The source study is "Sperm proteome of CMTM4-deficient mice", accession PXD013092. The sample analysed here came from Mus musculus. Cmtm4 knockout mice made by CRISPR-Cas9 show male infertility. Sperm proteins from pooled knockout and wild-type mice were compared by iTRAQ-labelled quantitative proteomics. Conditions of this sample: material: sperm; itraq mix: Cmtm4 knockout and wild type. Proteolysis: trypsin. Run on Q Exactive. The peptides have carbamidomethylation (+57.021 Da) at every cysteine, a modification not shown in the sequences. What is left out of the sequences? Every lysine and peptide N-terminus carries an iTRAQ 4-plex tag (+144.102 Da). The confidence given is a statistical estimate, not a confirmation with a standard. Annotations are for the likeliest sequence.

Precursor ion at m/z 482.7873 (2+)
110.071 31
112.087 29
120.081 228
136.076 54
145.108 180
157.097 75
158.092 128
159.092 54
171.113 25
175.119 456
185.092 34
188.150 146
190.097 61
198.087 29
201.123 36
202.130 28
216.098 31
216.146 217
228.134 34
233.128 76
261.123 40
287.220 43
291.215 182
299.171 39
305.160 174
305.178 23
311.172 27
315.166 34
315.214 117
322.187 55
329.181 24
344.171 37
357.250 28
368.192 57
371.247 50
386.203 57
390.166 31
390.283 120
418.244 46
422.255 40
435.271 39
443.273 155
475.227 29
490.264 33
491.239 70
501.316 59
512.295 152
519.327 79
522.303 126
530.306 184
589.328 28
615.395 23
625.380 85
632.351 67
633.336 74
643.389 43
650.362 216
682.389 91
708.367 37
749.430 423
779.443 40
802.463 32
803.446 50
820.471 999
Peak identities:
ion	m/z
y1	175.119
y6	749.430
immonium F	120.081
b1	216.146
y5	650.362
b4	530.306
tag ion	145.108
y2-NH3	305.160
b3	443.273
b4-H2O	512.295
a1	188.150
y1-NH3	158.092
y4	522.303
b2	315.214
b5-H2O	625.380
y5-NH3	633.336
y5-H2O	632.351
y2	322.187
y3-NH3	418.244
a2	287.220
b5	643.389
y3	435.271
int(SL)	201.123
int(VQS)	315.166
int(VQ)	228.134
int(QS)	216.098
int(QS-H2O)	198.087
immonium R-NH3	112.087
int(QSL-H2O)	311.172
int(QSL)	329.181
a5	615.395
Candidates:
  AVQSLFR, 99%
Modified residues: only the fixed ones
Error: -2.4 ppm
Explained intensity: 57%
Bond coverage: 6 of 6
Species: Mus musculus